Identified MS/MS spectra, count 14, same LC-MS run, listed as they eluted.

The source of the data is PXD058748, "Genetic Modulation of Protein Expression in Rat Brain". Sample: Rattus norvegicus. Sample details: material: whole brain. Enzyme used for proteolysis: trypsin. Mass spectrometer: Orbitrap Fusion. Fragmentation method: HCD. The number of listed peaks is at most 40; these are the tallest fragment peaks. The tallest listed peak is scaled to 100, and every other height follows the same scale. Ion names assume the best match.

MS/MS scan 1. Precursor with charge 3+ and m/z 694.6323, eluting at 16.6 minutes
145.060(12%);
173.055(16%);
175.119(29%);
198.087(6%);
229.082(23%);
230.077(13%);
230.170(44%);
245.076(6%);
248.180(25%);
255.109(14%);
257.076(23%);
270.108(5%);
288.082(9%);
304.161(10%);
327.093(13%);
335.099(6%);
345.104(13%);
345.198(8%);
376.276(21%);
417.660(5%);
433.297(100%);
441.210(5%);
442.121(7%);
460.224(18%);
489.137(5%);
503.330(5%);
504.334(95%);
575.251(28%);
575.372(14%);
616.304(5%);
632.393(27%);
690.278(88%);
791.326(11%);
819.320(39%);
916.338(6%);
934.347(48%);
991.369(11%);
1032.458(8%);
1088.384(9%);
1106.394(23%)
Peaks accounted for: y1 +K[+229.1629] = 376.276, y2 +G = 433.297, y3 +A = 504.334, y4 +A = 575.372, y5 +G = 632.393, b1 +[+229.1629]-D = 345.198, b2 +D = 460.224, b3 +D = 575.251, b4 +D = 690.278, b5 +E = 819.320, b6 +D = 934.347, b7 +G = 991.369, b8 +D = 1106.394, b6-H2O = 916.338, b8-H2O = 1088.384, a5 = 791.326, int(DG-CO) = 145.060, int(DG) = 173.055, int(GDG) = 230.077, int(DE) = 245.076, int(DGD) = 288.082, int(DGDG) = 345.104, whole tag = 230.170
Plausible peptides:
- [+229.1629]-DDDDEDGDGDGDGAAGK[+229.1629], 99%

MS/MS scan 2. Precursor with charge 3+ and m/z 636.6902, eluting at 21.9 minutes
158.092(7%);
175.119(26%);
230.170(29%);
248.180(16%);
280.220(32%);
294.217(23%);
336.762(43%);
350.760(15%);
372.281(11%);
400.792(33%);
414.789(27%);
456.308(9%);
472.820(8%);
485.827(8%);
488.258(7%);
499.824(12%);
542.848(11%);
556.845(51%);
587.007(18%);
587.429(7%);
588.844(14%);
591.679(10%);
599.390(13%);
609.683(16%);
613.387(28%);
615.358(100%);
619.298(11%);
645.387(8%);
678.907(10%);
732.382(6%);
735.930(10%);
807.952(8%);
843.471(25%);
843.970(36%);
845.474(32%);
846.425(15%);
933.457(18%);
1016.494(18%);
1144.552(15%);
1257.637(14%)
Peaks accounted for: y1 +R = 175.119, y4 +NQA = 488.258, y5 +M = 619.298, y6 +L = 732.382, y7 +N = 846.425, y8 +S = 933.457, b1 +[+229.1629]-K[+229.1629] = 587.429, b1²⁺ = 294.217, b2²⁺ +I = 350.760, b3²⁺ +Q = 414.789, b6²⁺ +M[+15.9949]SN = 588.844, b7²⁺ +L = 645.387, y1-NH3 = 158.092, y9-CH4SO = 1016.494, y10-CH4SO = 1144.552, y11-CH4SO = 1257.637, parent-CH4SO³⁺ = 615.358, whole tag = 230.170
Plausible peptides:
- [+229.1629]-K[+229.1629]IQM[+15.9949]SNLMNQAR, 99%

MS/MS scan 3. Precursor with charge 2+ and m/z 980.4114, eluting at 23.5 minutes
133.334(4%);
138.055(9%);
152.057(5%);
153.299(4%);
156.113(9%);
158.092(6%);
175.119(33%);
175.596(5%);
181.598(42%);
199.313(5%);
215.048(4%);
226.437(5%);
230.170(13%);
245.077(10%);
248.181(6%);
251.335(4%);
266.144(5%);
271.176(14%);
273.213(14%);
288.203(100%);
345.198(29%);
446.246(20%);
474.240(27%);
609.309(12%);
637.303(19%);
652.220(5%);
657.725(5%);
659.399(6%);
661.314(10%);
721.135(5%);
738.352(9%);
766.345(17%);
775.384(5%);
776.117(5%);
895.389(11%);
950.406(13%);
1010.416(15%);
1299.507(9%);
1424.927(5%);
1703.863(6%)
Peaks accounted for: y1 +R = 175.119, y2 +I = 288.203, y5 +EED = 661.314, y8 +SSD = 950.406, b1 +[+229.1629]-D = 345.198, b2 +E = 474.240, b3 +Y = 637.303, b4 +E = 766.345, b5 +E = 895.389, b6 +D = 1010.416, b9 +SSD = 1299.507, y1-NH3 = 158.092, y2-NH3 = 271.176, a2 = 446.246, a3 = 609.309, a4 = 738.352, int(ED) = 245.077, whole tag = 230.170
Plausible peptides:
- [+229.1629]-DEYEEDSSDEEDIR, 99%

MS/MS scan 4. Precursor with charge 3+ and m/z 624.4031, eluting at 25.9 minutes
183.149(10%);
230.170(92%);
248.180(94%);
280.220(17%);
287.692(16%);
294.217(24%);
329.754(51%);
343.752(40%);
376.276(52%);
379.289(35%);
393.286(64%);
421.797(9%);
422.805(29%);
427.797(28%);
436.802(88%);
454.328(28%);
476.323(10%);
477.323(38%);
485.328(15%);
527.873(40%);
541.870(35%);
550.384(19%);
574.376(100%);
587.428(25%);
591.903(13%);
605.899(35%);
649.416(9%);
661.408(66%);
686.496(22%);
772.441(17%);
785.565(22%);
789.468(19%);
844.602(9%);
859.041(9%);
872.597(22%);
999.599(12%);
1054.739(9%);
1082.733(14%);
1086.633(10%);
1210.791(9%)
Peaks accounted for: y1 +K[+229.1629] = 376.276, y2 +T = 477.323, y3 +P = 574.376, y3²⁺ = 287.692, y4 +S = 661.408, y5 +Q = 789.468, y7 +PL = 999.599, y8 +S = 1086.633, b1 +[+229.1629]-K[+229.1629] = 587.428, b1²⁺ = 294.217, b2 +V = 686.496, b2²⁺ = 343.752, b3 +V = 785.565, b3²⁺ = 393.286, b4 +S = 872.597, b4²⁺ = 436.802, b5²⁺ +P = 485.328, b6 +L = 1082.733, b6²⁺ = 541.870, b7 +Q = 1210.791, b7²⁺ = 605.899, b8²⁺ +S = 649.416, y5-NH3 = 772.441, b4-H2O²⁺ = 427.797, b5-H2O²⁺ = 476.323, a4 = 844.602, a6 = 1054.739, whole tag = 230.170
Plausible peptides:
- [+229.1629]-K[+229.1629]VVSPLQSPTK[+229.1629], 99%

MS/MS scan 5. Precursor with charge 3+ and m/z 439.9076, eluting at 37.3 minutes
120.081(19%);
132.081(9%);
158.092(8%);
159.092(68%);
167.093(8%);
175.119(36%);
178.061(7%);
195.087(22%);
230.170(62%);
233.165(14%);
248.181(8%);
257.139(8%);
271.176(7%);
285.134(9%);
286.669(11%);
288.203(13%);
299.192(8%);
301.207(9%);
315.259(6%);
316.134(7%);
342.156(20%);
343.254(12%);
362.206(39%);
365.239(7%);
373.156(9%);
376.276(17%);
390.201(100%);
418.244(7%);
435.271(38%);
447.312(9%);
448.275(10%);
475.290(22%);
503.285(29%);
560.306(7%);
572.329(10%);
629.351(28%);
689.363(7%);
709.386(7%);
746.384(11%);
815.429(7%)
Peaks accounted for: y1 +R = 175.119, y2 +L = 288.203, y3 +F = 435.271, y4 +H = 572.329, y4²⁺ = 286.669, y5 +G = 629.351, y6 +W = 815.429, b1 +[+229.1629]-C[+57.0215] = 390.201, b2 +I = 503.285, b3 +W = 689.363, b4 +G = 746.384, y1-NH3 = 158.092, y2-NH3 = 271.176, y3-NH3 = 418.244, a1 = 362.206, a2 = 475.290, int(GH-CO) = 167.093, int(GH) = 195.087, int(HF-CO) = 257.139, int(HF) = 285.134, int(GHF) = 342.156, Imm-F = 120.081, Imm-W = 159.092, whole tag = 230.170
Plausible peptides:
- [+229.1629]-C[+57.0215]IWGHFLR, 99%

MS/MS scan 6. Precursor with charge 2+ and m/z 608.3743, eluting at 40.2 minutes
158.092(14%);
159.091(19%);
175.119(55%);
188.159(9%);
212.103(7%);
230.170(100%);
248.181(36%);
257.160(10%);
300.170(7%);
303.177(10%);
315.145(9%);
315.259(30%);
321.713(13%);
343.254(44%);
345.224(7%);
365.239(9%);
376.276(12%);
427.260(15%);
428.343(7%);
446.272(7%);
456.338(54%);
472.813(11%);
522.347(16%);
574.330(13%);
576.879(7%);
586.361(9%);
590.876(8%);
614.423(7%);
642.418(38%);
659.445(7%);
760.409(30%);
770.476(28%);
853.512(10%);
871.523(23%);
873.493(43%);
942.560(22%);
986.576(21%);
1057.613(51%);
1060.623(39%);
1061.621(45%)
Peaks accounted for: y1 +R = 175.119, y3 +AV = 345.224, y4 +T = 446.272, y5 +Q = 574.330, y6 +W = 760.409, y7 +L = 873.493, b1 +[+229.1629]-L = 343.254, b2 +L = 456.338, b3 +W = 642.418, b4 +Q = 770.476, b5 +T = 871.523, b6 +A = 942.560, y1-NH3 = 158.092, y2-NH3 = 257.160, b5-H2O = 853.512, a1 = 315.259, a2 = 428.343, a3 = 614.423, int(LW) = 300.170, int(WQ) = 315.145, Imm-W = 159.091, whole tag = 230.170
Plausible peptides:
- [+229.1629]-LLWQTAVR, 99%

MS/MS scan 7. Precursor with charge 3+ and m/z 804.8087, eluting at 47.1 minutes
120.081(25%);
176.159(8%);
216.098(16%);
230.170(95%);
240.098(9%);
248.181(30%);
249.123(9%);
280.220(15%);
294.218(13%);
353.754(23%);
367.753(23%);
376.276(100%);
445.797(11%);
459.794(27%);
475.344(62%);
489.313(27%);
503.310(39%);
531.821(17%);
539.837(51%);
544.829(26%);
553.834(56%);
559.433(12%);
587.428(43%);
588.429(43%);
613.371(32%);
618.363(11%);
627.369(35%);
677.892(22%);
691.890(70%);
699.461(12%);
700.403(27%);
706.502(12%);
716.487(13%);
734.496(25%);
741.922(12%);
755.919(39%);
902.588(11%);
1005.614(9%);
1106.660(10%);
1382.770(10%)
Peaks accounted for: y1 +K[+229.1629] = 376.276, y2 +V = 475.344, y3 +L = 588.429, y4 +Q = 716.487, y6 +VS = 902.588, b1 +[+229.1629]-K[+229.1629] = 587.428, b1²⁺ = 294.218, b2 +F = 734.496, b2²⁺ = 367.753, b4²⁺ +PS = 459.794, b5 +S = 1005.614, b5²⁺ = 503.310, b6 +T = 1106.660, b6²⁺ = 553.834, b7²⁺ +F = 627.369, b8 +E = 1382.770, b8²⁺ = 691.890, b9²⁺ +Q = 755.919, y4-NH3 = 699.461, b6-H2O²⁺ = 544.829, b7-H2O²⁺ = 618.363, a1 = 559.433, a2 = 706.502, int(SQ) = 216.098, int(TF) = 249.123, Imm-F = 120.081, whole tag = 230.170
Plausible peptides:
- [+229.1629]-K[+229.1629]FPSSTFEQVSQLVK[+229.1629], 99%

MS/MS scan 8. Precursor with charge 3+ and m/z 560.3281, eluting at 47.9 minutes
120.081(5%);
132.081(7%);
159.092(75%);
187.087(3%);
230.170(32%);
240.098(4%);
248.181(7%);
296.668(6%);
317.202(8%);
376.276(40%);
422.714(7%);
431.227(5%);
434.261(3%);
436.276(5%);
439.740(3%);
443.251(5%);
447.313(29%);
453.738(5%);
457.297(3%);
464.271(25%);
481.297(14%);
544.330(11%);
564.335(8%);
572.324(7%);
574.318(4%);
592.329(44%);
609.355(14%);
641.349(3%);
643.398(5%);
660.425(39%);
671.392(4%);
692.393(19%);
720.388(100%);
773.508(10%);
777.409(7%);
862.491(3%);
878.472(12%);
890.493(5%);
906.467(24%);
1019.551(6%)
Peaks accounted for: y1 +K[+229.1629] = 376.276, y2 +A = 447.313, y4 +VN = 660.425, y5 +L = 773.508, y7²⁺ +QW = 544.330, b1 +[+229.1629]-S = 317.202, b2 +F = 464.271, b3 +Q = 592.329, b4 +Q = 720.388, b5 +W = 906.467, b6 +L = 1019.551, y4-NH3 = 643.398, b3-H2O = 574.318, a2 = 436.276, a3 = 564.335, a4 = 692.393, a5 = 878.472, Imm-F = 120.081, Imm-W = 159.092, whole tag = 230.170
Plausible peptides:
- [+229.1629]-SFQQWLVNAK[+229.1629], 99%

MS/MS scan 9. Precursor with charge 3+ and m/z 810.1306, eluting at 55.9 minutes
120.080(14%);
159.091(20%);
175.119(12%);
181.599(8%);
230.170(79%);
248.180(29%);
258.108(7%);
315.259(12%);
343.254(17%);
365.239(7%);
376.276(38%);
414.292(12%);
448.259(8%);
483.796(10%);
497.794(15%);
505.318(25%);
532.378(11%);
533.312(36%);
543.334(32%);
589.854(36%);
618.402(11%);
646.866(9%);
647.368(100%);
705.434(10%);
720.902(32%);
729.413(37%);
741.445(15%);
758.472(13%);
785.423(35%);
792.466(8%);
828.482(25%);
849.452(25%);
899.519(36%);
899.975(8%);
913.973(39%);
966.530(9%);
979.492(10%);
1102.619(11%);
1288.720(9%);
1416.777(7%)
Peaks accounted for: y1 +R = 175.119, y2 +K[+229.1629] = 532.378, y4 +PE = 758.472, y7 +SAW = 1102.619, y9 +SV = 1288.720, y10 +Q = 1416.777, b1 +[+229.1629]-L = 343.254, b2 +A = 414.292, b3 +E = 543.334, b4 +W = 729.413, b5 +V = 828.482, b6 +A = 899.519, y4-NH3 = 741.445, a1 = 315.259, Imm-W = 159.091, whole tag = 230.170
Plausible peptides:
- [+229.1629]-LAEWVAIQSVSAWPEK[+229.1629]R, 99%

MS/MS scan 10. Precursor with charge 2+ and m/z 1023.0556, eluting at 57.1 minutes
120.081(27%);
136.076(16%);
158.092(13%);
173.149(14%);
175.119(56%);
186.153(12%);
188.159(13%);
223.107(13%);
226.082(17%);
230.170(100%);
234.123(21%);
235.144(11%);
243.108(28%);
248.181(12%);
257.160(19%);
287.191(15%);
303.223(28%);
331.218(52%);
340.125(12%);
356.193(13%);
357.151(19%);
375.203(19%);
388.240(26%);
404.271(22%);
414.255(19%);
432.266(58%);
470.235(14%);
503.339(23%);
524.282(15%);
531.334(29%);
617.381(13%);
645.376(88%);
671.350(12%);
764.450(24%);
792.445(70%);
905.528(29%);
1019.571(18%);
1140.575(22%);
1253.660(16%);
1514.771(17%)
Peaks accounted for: y1 +R = 175.119, y4 +SYV = 524.282, y5 +F = 671.350, y9 = 1140.575, y10 +I = 1253.660, y12 +NF = 1514.771, b1 +[+229.1629]-T = 331.218, b2 +T = 432.266, b3 +V = 531.334, b4 +N = 645.376, b5 +F = 792.445, b6 +I = 905.528, b7 +N = 1019.571, y1-NH3 = 158.092, y2-NH3 = 257.160, b2-H2O = 414.255, a1 = 303.223, a2 = 404.271, a3 = 503.339, a4 = 617.381, a5 = 764.450, int(NQ) = 243.108, int(INQ) = 356.193, int(NQN) = 357.151, int(NFI) = 375.203, int(INQN) = 470.235, Imm-F = 120.081, Imm-Y = 136.076, whole tag = 230.170
Plausible peptides:
- [+229.1629]-TTVNFINQNLFSYVR, 99%

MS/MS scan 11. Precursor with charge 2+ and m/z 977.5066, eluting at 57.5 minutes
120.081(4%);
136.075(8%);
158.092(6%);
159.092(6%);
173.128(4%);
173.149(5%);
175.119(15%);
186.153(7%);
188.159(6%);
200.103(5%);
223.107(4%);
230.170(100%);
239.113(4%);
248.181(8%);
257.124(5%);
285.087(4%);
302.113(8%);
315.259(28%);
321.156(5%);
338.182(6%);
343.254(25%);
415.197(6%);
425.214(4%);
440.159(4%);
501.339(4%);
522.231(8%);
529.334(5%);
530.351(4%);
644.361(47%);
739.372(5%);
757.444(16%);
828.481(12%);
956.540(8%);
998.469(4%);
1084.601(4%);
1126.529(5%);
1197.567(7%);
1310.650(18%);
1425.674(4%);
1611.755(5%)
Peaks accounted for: y1 +R = 175.119, y2 +Y = 338.182, y3 +S = 425.214, y6 +SLN = 739.372, y8 +QM = 998.469, y9 +Q = 1126.529, y10 +A = 1197.567, y11 +L = 1310.650, y12 +D = 1425.674, y13 +W = 1611.755, b1 +[+229.1629]-I = 343.254, b2 +W = 529.334, b3 +D = 644.361, b4 +L = 757.444, b5 +A = 828.481, b6 +Q = 956.540, b7 +Q = 1084.601, y1-NH3 = 158.092, y2-NH3 = 321.156, y4-NH3 = 522.231, a1 = 315.259, a2 = 501.339, int(AQ) = 200.103, int(QQ) = 257.124, int(WD) = 302.113, int(WDL) = 415.197, Imm-Y = 136.075, Imm-W = 159.092, whole tag = 230.170
Plausible peptides:
- [+229.1629]-IWDLAQQMSLNSYR, 99%

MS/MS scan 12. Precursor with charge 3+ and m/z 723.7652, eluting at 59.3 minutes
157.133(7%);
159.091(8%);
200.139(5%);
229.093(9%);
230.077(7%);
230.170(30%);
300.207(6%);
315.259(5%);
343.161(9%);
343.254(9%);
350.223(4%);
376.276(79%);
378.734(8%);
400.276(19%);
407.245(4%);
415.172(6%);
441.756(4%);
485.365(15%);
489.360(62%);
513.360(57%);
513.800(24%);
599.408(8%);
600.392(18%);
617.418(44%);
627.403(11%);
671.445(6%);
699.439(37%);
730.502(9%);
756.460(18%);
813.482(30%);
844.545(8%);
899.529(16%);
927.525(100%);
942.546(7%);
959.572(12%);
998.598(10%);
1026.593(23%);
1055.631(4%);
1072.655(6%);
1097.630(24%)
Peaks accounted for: y1 +K[+229.1629] = 376.276, y2 +I = 489.360, y3 +Q = 617.418, y4 +L = 730.502, y5 +N = 844.545, y6 +D = 959.572, y7 +L = 1072.655, b1 +[+229.1629]-L = 343.254, b2 +G = 400.276, b3 +I = 513.360, b4 +W = 699.439, b5 +G = 756.460, b6 +G = 813.482, b7 +N = 927.525, b8 +V = 1026.593, b9 +A = 1097.630, y3-H2O = 599.408, y3-NH3 = 600.392, y6-NH3 = 942.546, y7-NH3 = 1055.631, a1 = 315.259, a3 = 485.365, a4 = 671.445, a7 = 899.529, a8 = 998.598, int(GGN) = 229.093, int(DN) = 230.077, int(LDN) = 343.161, int(WGGN) = 415.172, Imm-W = 159.091, whole tag = 230.170
Plausible peptides:
- [+229.1629]-LGIWGGNVALDNLQIK[+229.1629], 99%

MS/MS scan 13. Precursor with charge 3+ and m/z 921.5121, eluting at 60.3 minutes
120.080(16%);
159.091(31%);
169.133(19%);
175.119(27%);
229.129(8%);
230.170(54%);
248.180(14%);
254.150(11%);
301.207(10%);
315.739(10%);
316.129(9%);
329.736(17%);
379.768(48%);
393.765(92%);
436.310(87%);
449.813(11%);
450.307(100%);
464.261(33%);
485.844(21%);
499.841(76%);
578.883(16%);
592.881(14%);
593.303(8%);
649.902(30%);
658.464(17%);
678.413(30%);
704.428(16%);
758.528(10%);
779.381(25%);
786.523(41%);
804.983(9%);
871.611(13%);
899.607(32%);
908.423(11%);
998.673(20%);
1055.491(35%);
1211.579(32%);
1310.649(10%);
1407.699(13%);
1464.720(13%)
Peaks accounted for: y1 +R = 175.119, y4 +AFA = 464.261, y5 +E = 593.303, y6 +W = 779.381, y7 +E = 908.423, y8 +F = 1055.491, y10 +GV = 1211.579, y11 +V = 1310.649, y12 +P = 1407.699, y13 +G = 1464.720, b1 +[+229.1629]-A = 301.207, b2 +K[+229.1629] = 658.464, b2²⁺ = 329.736, b3 +Q = 786.523, b3²⁺ = 393.765, b4 +I = 899.607, b4²⁺ = 450.307, b5 +V = 998.673, b5²⁺ = 499.841, b6²⁺ +W = 592.881, b7²⁺ +N = 649.902, b8²⁺ +G = 678.413, b11²⁺ +PVG = 804.983, y2-NH3 = 229.129, a3 = 758.528, a4 = 871.611, int(GPV) = 254.150, int(EW) = 316.129, Imm-F = 120.080, Imm-W = 159.091, whole tag = 230.170
Plausible peptides:
- [+229.1629]-AK[+229.1629]QIVWNGPVGVFEWEAFAR, 99%

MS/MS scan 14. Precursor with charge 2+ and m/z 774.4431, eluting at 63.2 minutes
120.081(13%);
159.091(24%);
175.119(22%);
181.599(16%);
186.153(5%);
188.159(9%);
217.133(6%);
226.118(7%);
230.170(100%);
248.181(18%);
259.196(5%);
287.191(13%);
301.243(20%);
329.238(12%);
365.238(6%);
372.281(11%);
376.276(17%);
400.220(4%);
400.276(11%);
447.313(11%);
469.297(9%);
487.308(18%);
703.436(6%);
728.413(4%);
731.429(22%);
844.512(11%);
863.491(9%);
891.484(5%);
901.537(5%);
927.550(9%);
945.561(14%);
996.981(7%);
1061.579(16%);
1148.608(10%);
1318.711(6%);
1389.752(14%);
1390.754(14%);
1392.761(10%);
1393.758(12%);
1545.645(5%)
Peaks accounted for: y1 +R = 175.119, y8 = 1061.579, y9 +S = 1148.608, b1 +[+229.1629]-G = 287.191, b2 +L = 400.276, b3 +S = 487.308, b5 +PF = 731.429, b6 +L = 844.512, b7 +T = 945.561, y3-NH3 = 400.220, b3-H2O = 469.297, b7-H2O = 927.550, a1 = 259.196, a2 = 372.281, a5 = 703.436, Imm-F = 120.081, Imm-W = 159.091, whole tag = 230.170
Plausible peptides:
- [+229.1629]-GLSPFLTWLER, 99%